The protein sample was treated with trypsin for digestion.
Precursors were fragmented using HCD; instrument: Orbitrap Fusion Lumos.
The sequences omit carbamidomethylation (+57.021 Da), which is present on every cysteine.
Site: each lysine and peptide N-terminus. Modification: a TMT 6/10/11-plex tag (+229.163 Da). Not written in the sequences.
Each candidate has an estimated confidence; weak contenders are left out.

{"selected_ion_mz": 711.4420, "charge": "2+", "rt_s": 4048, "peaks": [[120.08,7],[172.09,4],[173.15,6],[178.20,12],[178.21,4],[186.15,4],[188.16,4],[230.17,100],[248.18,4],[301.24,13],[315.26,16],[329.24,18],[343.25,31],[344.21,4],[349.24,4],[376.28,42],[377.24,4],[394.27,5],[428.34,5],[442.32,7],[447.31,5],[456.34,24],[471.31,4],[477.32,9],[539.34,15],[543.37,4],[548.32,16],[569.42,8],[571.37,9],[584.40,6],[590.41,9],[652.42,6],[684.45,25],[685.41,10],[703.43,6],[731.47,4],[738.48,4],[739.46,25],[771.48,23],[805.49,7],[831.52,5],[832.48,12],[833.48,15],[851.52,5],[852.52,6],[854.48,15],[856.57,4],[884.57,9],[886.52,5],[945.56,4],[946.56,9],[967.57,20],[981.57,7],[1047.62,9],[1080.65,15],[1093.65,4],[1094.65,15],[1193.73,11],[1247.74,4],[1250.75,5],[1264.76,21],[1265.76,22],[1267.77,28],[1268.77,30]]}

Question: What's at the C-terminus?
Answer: K, that is, lysine.

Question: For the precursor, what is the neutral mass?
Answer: In daltons, 1420.869, from (m/z − 1.00728) × 2.

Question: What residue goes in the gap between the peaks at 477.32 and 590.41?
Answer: The gap equals 113.09 and corresponds to leucine or isoleucine (L/I), which has a residue mass of 113.08.

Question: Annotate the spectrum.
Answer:
y1	376.28
y2	477.32
y3	590.41
y5	851.52
y7	1093.65
b1	329.24
b2	442.32
b3	571.37
b4	685.41
b5	832.48
b6	945.56
a1	301.24
a3	543.37
Imm-F	120.08
tag ion	230.17

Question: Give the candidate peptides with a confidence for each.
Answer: VLENFLTK (prob. 99%)

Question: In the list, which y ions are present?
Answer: y1, y2, y3, y5 and y7.

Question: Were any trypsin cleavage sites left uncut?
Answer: Count: 0.

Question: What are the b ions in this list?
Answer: b1, b2, b3, b4, b5 and b6.